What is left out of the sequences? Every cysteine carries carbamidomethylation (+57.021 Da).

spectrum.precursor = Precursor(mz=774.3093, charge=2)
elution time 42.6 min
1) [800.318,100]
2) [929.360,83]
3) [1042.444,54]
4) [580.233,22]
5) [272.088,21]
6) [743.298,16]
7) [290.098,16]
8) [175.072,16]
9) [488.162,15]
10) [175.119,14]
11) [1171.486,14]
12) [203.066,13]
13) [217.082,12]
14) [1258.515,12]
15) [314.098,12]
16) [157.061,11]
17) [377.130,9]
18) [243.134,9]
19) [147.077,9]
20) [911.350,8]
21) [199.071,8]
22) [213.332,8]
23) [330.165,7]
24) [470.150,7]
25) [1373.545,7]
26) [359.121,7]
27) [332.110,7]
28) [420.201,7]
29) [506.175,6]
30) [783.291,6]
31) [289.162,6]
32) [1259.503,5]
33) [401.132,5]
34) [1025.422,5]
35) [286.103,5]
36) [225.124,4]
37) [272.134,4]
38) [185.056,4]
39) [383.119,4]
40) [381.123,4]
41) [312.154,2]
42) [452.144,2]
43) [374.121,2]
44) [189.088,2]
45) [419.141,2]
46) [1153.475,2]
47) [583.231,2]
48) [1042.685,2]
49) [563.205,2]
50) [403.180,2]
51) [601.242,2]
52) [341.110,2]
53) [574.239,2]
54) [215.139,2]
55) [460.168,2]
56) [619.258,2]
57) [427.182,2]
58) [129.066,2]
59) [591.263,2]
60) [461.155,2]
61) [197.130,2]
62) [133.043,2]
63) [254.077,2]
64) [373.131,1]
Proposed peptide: SSDSELEGYCMNR
Match confidence: 0.99
Could also be: n/a
Modifications: only the fixed ones
Precursor mass error: +0.8 ppm
Explained intensity: 91%
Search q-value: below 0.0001
From protein: Transglutaminase-like domain-containing protein (DPMN_165243, A0A9D4EVQ6)
Position in protein: 1017-1029
Organism: Dreissena polymorpha
Precursor neutral mass: 1546.604 Da
Order taken from the database: none
Assigned peaks: immonium C(cam) 133.043 | a2 147.077 | b2-H2O 157.061 | b2 175.072 | y1 175.119 | int. SD-H2O 185.056 | int. SE-CO 189.088 | int. SE-H2O 199.071 | int. SD 203.066 | int. EL-CO 215.139 | int. SE 217.082 | int. EL-H2O 225.124 | int. EL 243.134 | b3-H2O 272.088 | y2-NH3 272.134 | y2 289.162 | b3 290.098 | int. SEL-H2O 312.154 | int. DSE-H2O 314.098 | int. SEL 330.165 | int. DSE 332.110 | b4-H2O 359.121 | b4 377.130 | int. GYC 381.123 | y3-NH3 403.180 | int. SDSE 419.141 | y3 420.201 | b5-H2O 488.162 | b5 506.175 | y4-NH3 563.205 | y4 580.233 | a6 591.263 | b6-H2O 601.242 | b6 619.258 | y5 743.298 | y6-NH3 783.291 | y6 800.318 | y7-H2O 911.350 | y7 929.360 | y8-NH3 1025.422 | y8 1042.444 | y9-H2O 1153.475 | y9 1171.486 | y10 1258.515 | y11 1373.545

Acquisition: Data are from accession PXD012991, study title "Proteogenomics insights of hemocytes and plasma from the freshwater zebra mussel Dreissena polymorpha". The sample under study is from Dreissena polymorpha. The digest was prepared with trypsin. The peptides were measured on Q Exactive.